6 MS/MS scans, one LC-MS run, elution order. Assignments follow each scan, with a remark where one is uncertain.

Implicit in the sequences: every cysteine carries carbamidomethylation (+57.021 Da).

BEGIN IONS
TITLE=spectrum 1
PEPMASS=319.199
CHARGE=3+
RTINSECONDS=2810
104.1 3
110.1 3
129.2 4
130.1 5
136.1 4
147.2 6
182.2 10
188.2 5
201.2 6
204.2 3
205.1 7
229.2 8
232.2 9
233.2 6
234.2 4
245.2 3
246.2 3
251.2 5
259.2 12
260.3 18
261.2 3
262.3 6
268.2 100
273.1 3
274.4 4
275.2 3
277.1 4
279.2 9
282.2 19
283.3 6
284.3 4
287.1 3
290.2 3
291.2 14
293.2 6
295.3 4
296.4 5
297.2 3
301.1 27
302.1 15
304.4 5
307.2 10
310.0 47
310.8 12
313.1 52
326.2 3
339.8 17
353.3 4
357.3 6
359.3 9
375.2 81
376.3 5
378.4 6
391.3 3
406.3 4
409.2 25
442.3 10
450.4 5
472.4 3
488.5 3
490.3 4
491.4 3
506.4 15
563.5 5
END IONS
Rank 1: ELKPIDIK
Confidence: 0.80
Lower-ranked matches: another sequence or form (0.20)
Identified fragments:
147.2: y1
260.3: y2
282.2: b5-18^2+
291.2: b5^2+
313.1: p-18^3+
339.8: b6-18^2+
375.2: y3
376.3: y3 isotope
488.5: y4

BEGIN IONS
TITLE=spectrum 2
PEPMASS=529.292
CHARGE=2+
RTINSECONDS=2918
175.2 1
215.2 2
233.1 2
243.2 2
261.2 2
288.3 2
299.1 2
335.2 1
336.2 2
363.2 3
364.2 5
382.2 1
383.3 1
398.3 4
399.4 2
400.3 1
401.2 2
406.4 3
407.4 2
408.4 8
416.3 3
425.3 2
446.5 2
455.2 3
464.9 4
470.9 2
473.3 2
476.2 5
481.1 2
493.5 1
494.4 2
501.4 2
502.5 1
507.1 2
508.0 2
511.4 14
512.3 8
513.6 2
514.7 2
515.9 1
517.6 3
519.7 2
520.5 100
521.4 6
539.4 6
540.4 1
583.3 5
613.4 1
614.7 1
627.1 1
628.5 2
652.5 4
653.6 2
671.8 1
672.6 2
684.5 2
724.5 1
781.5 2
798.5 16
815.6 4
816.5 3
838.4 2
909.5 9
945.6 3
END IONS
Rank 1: ELYINHLR
Confidence: 0.90
Order not fixed by the main ion series: N5-R8
Identified fragments:
406.4: b3
464.9: y7^2+
520.5: p-18^2+
539.4: y4
540.4: y4 isotope
652.5: y5
653.6: y5 isotope
798.5: y6-17
815.6: y6
816.5: y6 isotope

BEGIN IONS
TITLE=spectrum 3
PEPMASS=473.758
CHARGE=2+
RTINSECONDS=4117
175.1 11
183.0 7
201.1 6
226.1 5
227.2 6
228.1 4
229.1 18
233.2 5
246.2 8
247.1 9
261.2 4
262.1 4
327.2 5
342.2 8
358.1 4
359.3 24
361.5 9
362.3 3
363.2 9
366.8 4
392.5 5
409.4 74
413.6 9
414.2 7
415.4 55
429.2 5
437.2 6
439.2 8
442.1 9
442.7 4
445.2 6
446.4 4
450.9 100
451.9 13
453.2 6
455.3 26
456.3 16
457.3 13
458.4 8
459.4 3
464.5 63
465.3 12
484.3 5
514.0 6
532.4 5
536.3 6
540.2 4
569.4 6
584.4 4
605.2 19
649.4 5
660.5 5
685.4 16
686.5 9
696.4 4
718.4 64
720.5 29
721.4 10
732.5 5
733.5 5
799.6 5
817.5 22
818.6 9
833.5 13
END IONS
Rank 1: DILLETDK
Confidence: 0.70
Lower-ranked matches: another sequence or form (0.30)
Identified fragments:
201.1: a2
229.1: b2
247.1: y4^2+
262.1: y2
342.2: b3
363.2: y3
437.2: b4-18
455.3: b4
464.5: p-18^2+
584.4: b5
605.2: y5
685.4: b6
686.5: b6 isotope
718.4: y6

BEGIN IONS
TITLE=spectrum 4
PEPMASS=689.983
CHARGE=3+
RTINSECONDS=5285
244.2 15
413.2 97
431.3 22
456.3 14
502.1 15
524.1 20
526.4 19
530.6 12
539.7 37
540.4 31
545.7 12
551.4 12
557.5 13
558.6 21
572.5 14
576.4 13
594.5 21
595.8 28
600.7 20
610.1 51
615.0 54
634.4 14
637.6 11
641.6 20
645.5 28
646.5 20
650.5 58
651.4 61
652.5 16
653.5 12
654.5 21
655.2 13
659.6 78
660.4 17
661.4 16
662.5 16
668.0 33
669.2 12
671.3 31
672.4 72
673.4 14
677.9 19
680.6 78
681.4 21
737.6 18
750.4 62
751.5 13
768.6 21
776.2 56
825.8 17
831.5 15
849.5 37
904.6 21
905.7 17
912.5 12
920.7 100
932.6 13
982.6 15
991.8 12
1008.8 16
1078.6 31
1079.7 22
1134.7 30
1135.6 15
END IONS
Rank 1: MQSMYQPSHETDNIKMK
Confidence: 0.30
Lower-ranked matches: another sequence or form (0.70)
Identified fragments:
545.7: b9^2+
558.6: y9^2+
610.1: b10^2+
650.5: y11^2+
831.5: y7-18
849.5: y7

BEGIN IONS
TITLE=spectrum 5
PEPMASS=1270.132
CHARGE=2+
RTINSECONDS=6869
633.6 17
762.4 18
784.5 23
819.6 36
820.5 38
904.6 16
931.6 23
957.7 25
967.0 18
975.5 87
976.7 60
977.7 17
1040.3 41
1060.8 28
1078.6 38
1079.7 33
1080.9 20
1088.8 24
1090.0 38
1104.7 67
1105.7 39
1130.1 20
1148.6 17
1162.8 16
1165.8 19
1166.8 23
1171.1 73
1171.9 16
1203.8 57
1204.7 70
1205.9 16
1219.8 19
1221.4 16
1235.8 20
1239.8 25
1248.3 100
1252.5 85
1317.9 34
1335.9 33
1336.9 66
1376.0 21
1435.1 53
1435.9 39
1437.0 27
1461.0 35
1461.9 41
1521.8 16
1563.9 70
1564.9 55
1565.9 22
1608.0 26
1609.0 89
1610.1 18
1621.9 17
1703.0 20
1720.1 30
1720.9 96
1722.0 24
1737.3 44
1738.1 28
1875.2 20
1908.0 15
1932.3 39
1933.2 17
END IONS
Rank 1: unassigned

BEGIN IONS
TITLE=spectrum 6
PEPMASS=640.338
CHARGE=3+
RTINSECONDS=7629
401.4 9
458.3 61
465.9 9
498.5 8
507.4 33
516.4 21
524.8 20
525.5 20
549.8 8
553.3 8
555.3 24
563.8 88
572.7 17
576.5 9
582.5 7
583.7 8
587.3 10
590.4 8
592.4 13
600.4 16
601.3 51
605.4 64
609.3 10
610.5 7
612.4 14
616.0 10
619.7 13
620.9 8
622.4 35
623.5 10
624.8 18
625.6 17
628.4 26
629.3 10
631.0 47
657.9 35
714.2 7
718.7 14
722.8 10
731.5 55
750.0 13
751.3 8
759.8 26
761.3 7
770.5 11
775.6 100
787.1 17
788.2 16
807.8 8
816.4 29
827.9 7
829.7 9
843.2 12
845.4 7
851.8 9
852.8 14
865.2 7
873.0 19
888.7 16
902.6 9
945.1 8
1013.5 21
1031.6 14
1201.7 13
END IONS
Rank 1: IVTFAGEAVTPDLLETSR
Confidence: 0.25
Lower-ranked matches: another sequence or form (0.75)
Identified fragments:
465.9: y8^2+
507.4: y9-18^2+
516.4: y9^2+
587.3: y5-18
592.4: b12-18^2+ or y11-18^2+
601.3: b12^2+ or y11^2+
605.4: y5
657.9: b13^2+
761.3: a8
816.4: y7-17
829.7: b16^2+
873.0: b17^2+
1031.6: y9
1201.7: y11 or b12

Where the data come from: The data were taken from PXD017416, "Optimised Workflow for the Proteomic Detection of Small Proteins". The sample under study is from Bacillus subtilis subsp. subtilis str. 168. For digestion, trypsin was used. The technique used to fragment the peptides was CID. Low-resolution MS/MS; allow 0.5 m/z on fragment masses.